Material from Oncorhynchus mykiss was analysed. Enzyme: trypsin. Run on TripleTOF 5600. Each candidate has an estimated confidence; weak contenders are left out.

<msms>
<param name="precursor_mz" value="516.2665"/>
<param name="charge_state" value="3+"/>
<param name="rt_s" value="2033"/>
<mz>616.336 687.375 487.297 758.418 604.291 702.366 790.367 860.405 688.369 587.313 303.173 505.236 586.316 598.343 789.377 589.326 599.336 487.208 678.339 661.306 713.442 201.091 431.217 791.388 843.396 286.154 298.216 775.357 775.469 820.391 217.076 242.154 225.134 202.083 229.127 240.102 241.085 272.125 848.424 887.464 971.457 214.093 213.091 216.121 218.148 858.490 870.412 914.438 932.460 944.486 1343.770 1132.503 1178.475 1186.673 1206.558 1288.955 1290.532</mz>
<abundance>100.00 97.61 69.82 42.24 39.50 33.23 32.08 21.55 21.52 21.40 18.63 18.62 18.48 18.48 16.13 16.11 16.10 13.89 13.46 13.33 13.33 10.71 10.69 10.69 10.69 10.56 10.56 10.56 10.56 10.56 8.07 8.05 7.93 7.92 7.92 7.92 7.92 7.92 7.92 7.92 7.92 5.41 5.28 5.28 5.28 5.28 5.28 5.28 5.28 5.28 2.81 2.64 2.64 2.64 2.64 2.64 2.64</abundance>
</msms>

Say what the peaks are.
616.336 (y(5)), 687.375 (y(6)), 487.297 (y(4)), 758.418 (y(7)), 604.291 (b(6)), 860.405 (b(9)), 303.173 (y(2)), 789.377 (b(8)), 487.208 (b(5)-H2O), 661.306 (b(7)), 843.396 (b(9)-NH3), 286.154 (y(2)-NH3), 272.125 (AAE internal)

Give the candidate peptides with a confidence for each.
* KSSDSVGQAAEALQR: very high

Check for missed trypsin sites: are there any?
Cleavage was missed after K1, for a total of 1.